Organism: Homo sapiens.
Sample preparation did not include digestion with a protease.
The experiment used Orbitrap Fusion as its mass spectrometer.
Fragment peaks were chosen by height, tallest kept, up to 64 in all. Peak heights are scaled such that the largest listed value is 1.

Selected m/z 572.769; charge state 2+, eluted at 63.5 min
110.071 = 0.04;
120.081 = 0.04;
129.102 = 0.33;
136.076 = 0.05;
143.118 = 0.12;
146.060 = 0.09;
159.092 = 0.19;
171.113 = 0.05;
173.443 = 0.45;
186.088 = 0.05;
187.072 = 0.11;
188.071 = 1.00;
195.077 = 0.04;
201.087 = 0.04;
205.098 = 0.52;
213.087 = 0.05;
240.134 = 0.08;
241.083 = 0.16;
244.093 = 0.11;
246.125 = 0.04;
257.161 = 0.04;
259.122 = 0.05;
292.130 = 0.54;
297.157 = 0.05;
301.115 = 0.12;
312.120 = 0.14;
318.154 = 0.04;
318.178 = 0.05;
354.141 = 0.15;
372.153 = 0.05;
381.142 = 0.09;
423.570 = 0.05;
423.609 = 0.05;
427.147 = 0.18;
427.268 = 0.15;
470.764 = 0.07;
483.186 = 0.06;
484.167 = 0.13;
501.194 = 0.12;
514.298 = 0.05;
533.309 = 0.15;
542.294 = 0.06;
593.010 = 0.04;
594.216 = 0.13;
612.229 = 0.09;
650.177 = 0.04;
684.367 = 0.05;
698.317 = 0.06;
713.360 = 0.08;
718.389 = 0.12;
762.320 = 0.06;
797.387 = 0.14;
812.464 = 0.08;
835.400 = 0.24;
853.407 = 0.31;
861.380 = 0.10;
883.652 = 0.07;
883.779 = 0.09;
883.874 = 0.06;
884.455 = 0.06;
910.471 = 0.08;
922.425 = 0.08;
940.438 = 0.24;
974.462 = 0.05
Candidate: (pyro)-QEADGQKISW (99%)
Matched intensity: 45%
Backbone bonds with an ion: 7 of 9
Neutral mass: 1143.523 Da
Residues whose order the peaks leave open: Q1-E2, K7-I8
Assignments:
159.092	immonium W
205.098	y1+
213.087	a2+
241.083	b2+
244.093	int(ADG)
292.130	y2+
301.115	int(DGQ)
312.120	b3+
372.153	int(ADGQ)
427.147	b4+
427.268	int(GQKI)
484.167	b5+
533.309	y4+
594.216	b6-H2O+
612.229	b6+
718.389	y6+
835.400	b8-H2O+
853.407	b8+
922.425	b9-H2O+
940.438	b9+